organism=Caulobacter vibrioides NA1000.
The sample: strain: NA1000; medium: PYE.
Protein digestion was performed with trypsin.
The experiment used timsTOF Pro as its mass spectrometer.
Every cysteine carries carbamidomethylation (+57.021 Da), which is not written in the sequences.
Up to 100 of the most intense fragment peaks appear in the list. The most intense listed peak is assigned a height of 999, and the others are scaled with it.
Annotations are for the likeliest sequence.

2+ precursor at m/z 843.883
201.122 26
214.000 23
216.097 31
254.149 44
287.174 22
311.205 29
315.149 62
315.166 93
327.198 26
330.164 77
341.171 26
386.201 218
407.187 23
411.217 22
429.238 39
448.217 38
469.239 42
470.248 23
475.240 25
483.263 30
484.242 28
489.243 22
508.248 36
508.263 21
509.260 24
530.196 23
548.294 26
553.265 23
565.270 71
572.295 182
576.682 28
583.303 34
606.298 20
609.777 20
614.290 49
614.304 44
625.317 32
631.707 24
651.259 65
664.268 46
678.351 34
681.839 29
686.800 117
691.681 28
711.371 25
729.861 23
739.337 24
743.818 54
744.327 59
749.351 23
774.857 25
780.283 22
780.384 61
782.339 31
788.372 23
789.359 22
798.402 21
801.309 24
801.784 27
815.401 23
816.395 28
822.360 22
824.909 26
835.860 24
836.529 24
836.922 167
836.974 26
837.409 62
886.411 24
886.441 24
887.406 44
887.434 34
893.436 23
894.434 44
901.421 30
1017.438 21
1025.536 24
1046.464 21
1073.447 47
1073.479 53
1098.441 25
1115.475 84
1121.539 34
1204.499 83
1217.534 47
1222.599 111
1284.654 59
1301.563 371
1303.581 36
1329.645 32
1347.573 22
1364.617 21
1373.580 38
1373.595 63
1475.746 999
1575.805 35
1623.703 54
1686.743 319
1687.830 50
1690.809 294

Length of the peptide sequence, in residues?
16 residues in total.

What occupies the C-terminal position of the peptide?
Arginine [R].

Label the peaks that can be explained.
y_4	475.240
y_5	572.295
y_8	887.406
y_10	1073.479
y_11	1204.499
y_12	1301.563
y_13^2+	686.800
y_14^2+	743.818
b_2	201.122
b_3	315.166
b_4	386.201
b_5	483.263
b_6	614.290
b_11	1115.475
b_8-H2O	782.339
b_11-NH3	1098.441
a_3	287.174
prec	1686.743

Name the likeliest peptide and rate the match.
1. SLNAPMGEDEAPWGGR | 99%

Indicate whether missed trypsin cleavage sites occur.
There are none.

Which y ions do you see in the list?
y4, y5, y8, y10, y11, y12, y13 and y14.